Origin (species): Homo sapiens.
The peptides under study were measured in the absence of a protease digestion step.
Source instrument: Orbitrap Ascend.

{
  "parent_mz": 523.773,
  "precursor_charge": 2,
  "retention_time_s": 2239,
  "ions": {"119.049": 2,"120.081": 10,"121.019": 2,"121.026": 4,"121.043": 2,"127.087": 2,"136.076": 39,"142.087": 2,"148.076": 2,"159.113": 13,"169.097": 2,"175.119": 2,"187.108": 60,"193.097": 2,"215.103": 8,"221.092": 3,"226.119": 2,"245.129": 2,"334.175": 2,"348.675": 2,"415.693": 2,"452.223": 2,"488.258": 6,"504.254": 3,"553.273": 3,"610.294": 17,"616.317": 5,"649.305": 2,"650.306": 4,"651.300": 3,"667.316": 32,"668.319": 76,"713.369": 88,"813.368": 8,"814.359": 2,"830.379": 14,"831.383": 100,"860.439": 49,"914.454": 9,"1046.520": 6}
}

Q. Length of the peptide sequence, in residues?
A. A total of 10 residues.

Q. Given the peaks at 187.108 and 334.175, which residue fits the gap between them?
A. The distance between the peaks is 147.067, which fits the residue mass of phenylalanine (F), 147.068.

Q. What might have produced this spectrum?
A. SVFPQNGAAR (firm, 99%)

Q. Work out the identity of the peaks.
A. 120.081 = Imm-F; 159.113 = a2; 169.097 = b2-H2O; 175.119 = y1; 187.108 = b2; 226.119 = int PQ; 245.129 = int FP; 334.175 = b3; 348.675 = y7-NH3²⁺; 488.258 = y5; 616.317 = y6; 713.369 = y7; 860.439 = y8
Probably co-isolated: DVYGGTNRY (2+, m/z 522.74): 215.103 = b2; 452.223 = y3; 553.273 = y4; 610.294 = y5; 667.316 = y6; 830.379 = y7